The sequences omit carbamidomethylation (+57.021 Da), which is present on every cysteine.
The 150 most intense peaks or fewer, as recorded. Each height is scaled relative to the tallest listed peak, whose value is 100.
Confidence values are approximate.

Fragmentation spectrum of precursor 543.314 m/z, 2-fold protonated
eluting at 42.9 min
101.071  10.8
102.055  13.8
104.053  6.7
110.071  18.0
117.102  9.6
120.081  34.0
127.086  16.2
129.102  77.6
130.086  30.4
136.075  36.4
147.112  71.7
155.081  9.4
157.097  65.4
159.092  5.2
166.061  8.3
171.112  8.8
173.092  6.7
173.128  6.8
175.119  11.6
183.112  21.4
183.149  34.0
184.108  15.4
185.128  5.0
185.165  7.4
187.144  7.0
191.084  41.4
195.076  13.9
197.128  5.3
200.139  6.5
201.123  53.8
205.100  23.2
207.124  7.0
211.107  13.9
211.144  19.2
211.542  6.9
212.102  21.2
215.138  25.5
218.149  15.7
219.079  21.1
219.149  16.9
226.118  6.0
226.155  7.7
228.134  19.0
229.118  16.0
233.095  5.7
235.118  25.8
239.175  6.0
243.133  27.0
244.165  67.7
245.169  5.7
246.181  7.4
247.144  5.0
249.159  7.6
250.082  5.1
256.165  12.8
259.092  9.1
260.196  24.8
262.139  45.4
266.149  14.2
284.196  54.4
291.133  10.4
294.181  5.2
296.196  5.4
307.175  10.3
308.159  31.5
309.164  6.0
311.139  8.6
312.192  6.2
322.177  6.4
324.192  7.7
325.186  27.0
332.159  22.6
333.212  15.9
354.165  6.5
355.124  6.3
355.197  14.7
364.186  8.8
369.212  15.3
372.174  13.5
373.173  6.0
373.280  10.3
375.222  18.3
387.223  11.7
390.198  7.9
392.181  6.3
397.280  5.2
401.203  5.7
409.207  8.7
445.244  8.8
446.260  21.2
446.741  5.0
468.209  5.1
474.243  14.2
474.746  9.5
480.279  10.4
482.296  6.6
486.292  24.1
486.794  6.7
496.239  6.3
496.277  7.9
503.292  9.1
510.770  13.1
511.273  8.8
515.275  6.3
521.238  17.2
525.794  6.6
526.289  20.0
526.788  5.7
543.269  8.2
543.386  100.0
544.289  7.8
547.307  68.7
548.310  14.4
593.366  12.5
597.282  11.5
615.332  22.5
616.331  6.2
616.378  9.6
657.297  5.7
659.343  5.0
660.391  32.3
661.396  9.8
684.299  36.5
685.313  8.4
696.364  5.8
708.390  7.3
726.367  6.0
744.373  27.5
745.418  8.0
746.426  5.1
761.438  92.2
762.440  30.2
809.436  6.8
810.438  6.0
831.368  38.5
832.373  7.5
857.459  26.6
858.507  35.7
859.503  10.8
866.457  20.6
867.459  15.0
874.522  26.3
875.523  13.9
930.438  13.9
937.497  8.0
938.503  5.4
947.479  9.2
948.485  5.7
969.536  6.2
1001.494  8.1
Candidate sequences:
#1 NPITLTAIDK: 99%
PTMs: none
Calculated mass: 1084.6128 Da
What each peak is: 761.438 [y7], 129.102 [y1-H2O], 147.112 [y1], 547.307 [y5], 262.139 [y2], 660.391 [y6], 308.159 [b3-NH3], 130.086 [y1-NH3], 762.440 [y7 iso1], 325.186 [b3], 874.522 [y8], 486.292 [y9 2+], 212.102 [b2], 446.260 [y4], 375.222 [y3], 184.108 [a2], 548.310 [y5 iso1], 195.076 [b2-NH3], 875.523 [y8 iso1], 387.223 [TLTA internal], 307.175 [b3-H2O], 661.396 [y6 iso1], 409.207 [b4-NH3], 486.794 [y9 2+ iso1], 312.192 [PIT internal], 309.164 [b3-NH3 iso1], 401.203 [TAID internal], 294.181 [PIT-H2O internal]

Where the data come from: The sample derives from Actinia fragacea. Conditions of this sample: material: nematocysts; extract: SDT buffer protein extract, trypsin digest. Proteins were digested with trypsin. Instrument | Q Exactive HF.